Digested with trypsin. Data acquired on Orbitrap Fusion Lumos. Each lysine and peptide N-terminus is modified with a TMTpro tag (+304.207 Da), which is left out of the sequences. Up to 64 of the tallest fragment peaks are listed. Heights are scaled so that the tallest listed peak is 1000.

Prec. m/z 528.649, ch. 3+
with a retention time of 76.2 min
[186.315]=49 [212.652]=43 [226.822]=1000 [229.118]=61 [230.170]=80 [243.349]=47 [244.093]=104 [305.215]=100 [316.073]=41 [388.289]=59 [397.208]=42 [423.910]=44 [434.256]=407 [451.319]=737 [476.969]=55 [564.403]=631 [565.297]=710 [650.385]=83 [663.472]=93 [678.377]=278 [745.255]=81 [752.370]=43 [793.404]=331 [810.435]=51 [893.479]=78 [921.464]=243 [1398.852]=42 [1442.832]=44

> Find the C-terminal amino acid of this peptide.
Lysine, K.

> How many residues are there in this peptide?
8 residues in total.

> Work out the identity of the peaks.
451.319 (y1+), 565.297 (b2+), 564.403 (y2+), 434.256 (b1+), 793.404 (b4+), 678.377 (b3+), 921.464 (b5+), 244.093 (internal-DQ), 305.215 (whole tag), 663.472 (y3+), 650.385 (a3+), 229.118 (internal-LD)

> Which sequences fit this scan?
EMLDQVLK - firm, 99%

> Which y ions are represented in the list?
y1, y2 and y3.

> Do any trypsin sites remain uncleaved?
None present.

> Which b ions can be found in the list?
b1, b2, b3, b4 and b5.